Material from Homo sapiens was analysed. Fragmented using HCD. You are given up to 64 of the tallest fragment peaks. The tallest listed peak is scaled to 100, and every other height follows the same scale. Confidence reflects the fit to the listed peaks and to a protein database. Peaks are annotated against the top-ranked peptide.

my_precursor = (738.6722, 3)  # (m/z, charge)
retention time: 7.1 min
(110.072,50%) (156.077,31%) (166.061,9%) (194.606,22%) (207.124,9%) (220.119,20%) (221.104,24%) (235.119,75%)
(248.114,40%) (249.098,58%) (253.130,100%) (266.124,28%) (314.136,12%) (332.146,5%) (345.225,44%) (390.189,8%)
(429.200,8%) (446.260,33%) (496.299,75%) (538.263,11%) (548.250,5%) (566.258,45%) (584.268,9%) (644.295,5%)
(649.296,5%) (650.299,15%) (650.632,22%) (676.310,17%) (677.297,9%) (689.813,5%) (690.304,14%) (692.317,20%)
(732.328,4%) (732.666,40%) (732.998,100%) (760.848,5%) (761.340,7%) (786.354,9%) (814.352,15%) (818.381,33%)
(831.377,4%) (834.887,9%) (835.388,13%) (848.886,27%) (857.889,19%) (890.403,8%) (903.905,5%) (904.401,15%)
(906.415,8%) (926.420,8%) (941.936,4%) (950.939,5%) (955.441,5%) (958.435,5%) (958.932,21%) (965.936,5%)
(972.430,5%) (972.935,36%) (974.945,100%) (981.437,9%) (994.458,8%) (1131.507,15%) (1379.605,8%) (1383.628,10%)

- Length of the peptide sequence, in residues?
  Number of residues: 19.

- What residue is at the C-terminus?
  H = histidine.

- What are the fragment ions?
  253.130: y2+; 732.998: parent-NH3+++; 974.945: y17++; 235.119: y2-H2O+; 249.098: b2-NH3+; 110.072: Imm-H; 566.258: int PHGHH; 248.114: b2-H2O+; 732.666: parent-H2O+++; 972.935: b17-NH3++; 818.381: y7+; 156.077: y1+; 266.124: b2+; 650.632: y17+++ 13C; 692.317: y12++; 857.889: y15++; 676.310: b6-H2O+; 904.401: b16-NH3++; 650.299: y17+++; 814.352: b7-NH3+; 690.304: b12-NH3++; 1383.628: y12+; 981.437: b17++; 584.268: y5+; 677.297: b6-NH3+; 390.189: y3+; 926.420: y16++; 429.200: int HPHG; 1379.605: b12-NH3+; 332.146: int HGH; 972.430: b17-H2O++; 903.905: b16-H2O++; 760.848: y13++; 955.441: y8+; 689.813: b12-H2O++; 831.377: b7+

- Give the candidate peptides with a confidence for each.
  {"QHPHGHHPHGHHPHGHHPH": 0.99}